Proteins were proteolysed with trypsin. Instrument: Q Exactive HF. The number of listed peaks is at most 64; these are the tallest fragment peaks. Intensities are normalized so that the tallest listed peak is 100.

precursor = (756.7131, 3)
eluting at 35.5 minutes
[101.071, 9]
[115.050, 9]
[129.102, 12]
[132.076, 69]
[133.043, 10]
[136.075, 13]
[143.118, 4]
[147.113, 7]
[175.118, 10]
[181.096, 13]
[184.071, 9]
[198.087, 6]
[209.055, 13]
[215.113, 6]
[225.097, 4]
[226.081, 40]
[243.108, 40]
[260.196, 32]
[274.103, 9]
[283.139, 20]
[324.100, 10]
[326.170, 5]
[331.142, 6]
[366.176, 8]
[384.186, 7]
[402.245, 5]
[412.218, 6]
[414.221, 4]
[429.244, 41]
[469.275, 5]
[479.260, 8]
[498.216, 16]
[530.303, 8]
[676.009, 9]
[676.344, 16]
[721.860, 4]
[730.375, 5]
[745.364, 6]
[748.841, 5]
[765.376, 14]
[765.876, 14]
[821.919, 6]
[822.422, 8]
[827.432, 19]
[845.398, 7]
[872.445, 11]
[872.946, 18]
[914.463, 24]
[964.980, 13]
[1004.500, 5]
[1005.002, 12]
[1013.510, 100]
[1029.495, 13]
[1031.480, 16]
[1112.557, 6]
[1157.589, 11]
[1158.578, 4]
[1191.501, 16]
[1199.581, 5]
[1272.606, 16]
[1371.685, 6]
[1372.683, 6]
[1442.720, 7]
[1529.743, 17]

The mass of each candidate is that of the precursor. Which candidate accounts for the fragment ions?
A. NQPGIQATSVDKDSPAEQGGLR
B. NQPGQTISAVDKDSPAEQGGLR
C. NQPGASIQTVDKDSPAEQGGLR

NQPGQTISAVDKDSPAEQGGLR, option B.

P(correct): 99%
Marked peaks: [(1013.51, "y20^2"), (226.08, "b2-NH3"), (243.11, "b2"), (914.46, "y9"), (283.14, "int. QPG"), (827.43, "y8"), (872.95, "y17^2+i"), (1529.74, "y15"), (1272.61, "y12"), (676.34, "y20^3+i"), (765.88, "y15^2+i"), (765.38, "y15^2"), (964.98, "y19^2"), (1029.50, "y10"), (1005.00, "y20-NH3^2"), (1157.59, "y11"), (872.45, "y17^2"), (175.12, "y1"), (676.01, "y20^3"), (115.05, "int. GG"), (101.07, "immonium Q"), (530.30, "y5"), (822.42, "y16^2+i"), (384.19, "int. PGQT"), (1442.72, "y14"), (1372.68, "y13+i"), (215.11, "a2"), (821.92, "y16^2"), (1371.69, "y13"), (730.38, "y7"), (1004.50, "y20-H2O^2"), (402.25, "y4"), (225.10, "b2-H2O"), (414.22, "y8^2"), (721.86, "y14^2")]